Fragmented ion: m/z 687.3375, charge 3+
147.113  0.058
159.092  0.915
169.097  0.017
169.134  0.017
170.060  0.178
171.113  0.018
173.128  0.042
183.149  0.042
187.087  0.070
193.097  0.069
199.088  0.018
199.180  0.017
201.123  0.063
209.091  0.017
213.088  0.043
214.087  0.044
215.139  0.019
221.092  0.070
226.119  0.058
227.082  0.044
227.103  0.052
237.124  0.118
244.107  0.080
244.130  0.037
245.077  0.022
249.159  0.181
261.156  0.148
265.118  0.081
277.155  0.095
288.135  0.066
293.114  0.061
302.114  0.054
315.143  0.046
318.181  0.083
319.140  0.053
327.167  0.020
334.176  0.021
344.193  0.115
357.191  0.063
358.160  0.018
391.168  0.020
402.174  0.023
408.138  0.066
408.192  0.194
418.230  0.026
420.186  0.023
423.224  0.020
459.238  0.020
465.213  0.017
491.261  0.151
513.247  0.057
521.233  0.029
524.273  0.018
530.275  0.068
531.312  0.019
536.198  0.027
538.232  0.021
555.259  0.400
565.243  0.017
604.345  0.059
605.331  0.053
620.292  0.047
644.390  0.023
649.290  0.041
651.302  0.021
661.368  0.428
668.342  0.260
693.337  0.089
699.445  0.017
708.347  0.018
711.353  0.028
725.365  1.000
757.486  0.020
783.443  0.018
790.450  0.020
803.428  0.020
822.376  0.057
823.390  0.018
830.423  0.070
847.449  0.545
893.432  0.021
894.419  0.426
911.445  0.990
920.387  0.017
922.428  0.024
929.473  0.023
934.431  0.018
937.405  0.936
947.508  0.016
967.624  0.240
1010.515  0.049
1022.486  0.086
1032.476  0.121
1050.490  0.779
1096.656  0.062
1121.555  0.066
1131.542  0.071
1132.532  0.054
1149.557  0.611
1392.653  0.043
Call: KSWQYEDLVWGLFM[Oxidation]NK
Estimated confidence: 98%
Close rivals: none close
Calculated monoisotopic mass: 2058.9873 Da
Intensity explained: 79%
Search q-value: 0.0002
Taxon: Sordaria macrospora
Measured neutral mass: 2058.991 Da
Order not fixed by the main ion series: K1-Q4
Peak assignments: y1+ = 147.113, imm. W = 159.092, internal GL = 171.113, b3-NH3++ = 193.097, internal WG = 244.107, y2-NH3+ = 244.130, internal ED = 245.077, y2+ = 261.156, internal YE-CO = 265.118, internal YE = 293.114, internal WQ = 315.143, internal GLF = 318.181, y3-CH4SO+ = 344.193, internal WGL = 357.191, internal EDL = 358.160, y3-NH3+ = 391.168, internal SWQ = 402.174, internal YED = 408.138, y3+ = 408.192, internal GLFM[Oxidation] = 465.213, y4-CH4SO+ = 491.261, b4-NH3+ = 513.247, b4+ = 530.275, internal QYED = 536.198, y4-NH3+ = 538.232, y4+ = 555.259, internal SWQY = 565.243, y5-CH4SO+ = 604.345, y6-CH4SO+ = 661.368, y5+ = 668.342, b5+ = 693.337, y6+ = 725.365, b6+ = 822.376, y7-CH4SO+ = 847.449, y7-NH3+ = 894.419, y7+ = 911.445, b7-NH3+ = 920.387, b7+ = 937.405, y8+ = 1010.515, b8-H2O+ = 1032.476, b8+ = 1050.490, a9+ = 1121.555, b9-H2O+ = 1131.542, b9-NH3+ = 1132.532, b9+ = 1149.557, b11+ = 1392.653

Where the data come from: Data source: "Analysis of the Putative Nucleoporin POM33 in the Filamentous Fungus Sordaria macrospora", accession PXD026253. Origin (species): Sordaria macrospora. Sample details: material: mycelium; medium: biomalt maize medium (BMM), liquid; time: 3 days growth; extract: anti-TagRFP-T pulldown, in-gel tryptic digest. Digestion of the proteins employed trypsin. Run on Q Exactive HF. Peaks come from MaxQuant's processed lists, in which most multiply charged fragments are given as 1+.